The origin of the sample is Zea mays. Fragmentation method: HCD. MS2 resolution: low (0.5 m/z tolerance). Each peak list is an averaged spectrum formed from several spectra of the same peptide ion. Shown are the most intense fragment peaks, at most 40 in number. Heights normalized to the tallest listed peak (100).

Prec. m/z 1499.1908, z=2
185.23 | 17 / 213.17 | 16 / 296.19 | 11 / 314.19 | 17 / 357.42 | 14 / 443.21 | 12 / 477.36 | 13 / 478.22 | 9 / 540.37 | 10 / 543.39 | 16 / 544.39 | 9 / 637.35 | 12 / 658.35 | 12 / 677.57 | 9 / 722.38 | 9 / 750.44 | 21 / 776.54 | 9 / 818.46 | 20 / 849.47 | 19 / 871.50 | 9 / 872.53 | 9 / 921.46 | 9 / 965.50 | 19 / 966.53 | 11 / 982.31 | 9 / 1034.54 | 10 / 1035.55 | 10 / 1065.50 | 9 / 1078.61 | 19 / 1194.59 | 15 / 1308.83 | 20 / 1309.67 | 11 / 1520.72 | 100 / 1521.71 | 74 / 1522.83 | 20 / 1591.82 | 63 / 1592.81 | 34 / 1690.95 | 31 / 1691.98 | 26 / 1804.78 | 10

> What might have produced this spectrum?
- VIETDPSEYC(+57.02)IVAPDTEIFC(+57.02)DGEPIK (almost certain, 98%)

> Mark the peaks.
a2 185.23
b2 213.17
a3 314.19
y3 357.42
b4 443.21
b5-18 540.37
y5 543.39
b6-18 637.35
y6 658.35
y7 818.46
b8 871.50
y8 965.50
y8 isotope 966.53
b9 1034.54
y9 1078.61
b10 1194.59
y11 1308.83
y11 isotope 1309.67
y13 1520.72
y13 isotope 1521.71
y14 1591.82
y14 isotope 1592.81
y15 1690.95
y15 isotope 1691.98

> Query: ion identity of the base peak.
m/z 1520.72: y13, the last 13 residues (PDTEIFCDGEPIK), charge 1+.